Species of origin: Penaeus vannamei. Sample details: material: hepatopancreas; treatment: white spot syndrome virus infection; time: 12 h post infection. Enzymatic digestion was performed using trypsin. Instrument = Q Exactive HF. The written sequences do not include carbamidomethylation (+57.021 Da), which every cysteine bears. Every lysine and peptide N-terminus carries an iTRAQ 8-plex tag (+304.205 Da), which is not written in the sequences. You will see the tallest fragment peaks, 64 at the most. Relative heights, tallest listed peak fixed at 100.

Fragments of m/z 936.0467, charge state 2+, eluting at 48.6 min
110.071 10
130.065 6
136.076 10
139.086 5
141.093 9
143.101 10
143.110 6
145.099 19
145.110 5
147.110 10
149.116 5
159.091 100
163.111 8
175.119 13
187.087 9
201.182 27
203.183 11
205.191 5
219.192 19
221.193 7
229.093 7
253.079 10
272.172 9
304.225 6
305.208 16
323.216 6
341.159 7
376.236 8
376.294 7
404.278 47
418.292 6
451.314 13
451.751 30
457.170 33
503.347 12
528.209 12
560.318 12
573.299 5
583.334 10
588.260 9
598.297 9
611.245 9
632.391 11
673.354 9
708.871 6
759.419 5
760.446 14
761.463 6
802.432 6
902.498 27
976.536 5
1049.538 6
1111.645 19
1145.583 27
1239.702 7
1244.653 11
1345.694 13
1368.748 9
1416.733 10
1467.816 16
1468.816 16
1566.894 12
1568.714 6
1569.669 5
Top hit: VVEQPLVLEGLSQR, near certain
Precursor error: -2.3 ppm
Explained intensity: 22%
Backbone bonds with an ion: 7 of 13
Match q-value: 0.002
Species: Penaeus vannamei
Fragment matches:
- 175.119: y1
- 404.278: b1
- 503.347: b2
- 560.318: y5
- 632.391: b3
- 760.446: b4
- 802.432: y7
- 1111.645: y10
- 1239.702: y11
- 1368.748: y12
- 1467.816: y13
- 1468.816: y13 isotope